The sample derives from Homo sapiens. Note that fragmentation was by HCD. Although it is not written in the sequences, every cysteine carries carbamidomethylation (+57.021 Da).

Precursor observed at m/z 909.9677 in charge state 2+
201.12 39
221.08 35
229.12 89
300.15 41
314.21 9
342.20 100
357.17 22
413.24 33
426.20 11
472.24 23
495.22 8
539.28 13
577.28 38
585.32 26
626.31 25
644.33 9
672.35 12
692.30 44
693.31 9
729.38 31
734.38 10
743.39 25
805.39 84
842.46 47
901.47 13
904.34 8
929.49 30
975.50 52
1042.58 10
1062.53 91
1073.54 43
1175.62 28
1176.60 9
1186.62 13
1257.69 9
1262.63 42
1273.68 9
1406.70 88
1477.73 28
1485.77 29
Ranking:
1) IDLAGSSLSGILDKDLSD	99%
Mods: none
Molecular formula: C77H131N19O31
Error: -2.7 ppm
Intensity explained: 79%
Bonds covered: 13 of 17
Protein's organism: Homo sapiens
Order not fixed by the main ion series: I1-D2, G5-S6, K14-D15, S17-D18
Marked peaks:
221.08: y(2) +SD
577.28: y(5) +KDL
692.30: y(6) +D
805.39: y(7) +L
975.50: y(9) +GI
1062.53: y(10) +S
1175.62: y(11) +L
1262.63: y(12) +S
1406.70: y(14) +GS
1477.73: y(15) +A
229.12: b(2) +ID
342.20: b(3) +L
413.24: b(4) +A
644.33: b(7) +GSS
901.47: b(10) +LSG
1485.77: b(15)
743.39: b(15)²⁺
539.28: b(6)-H2O
626.31: b(7)-H2O
734.38: b(15)-H2O²⁺
201.12: a(2)
314.21: a(3)
300.15: int(DLA)
357.17: int(DLAG)
472.24: int(LDKD)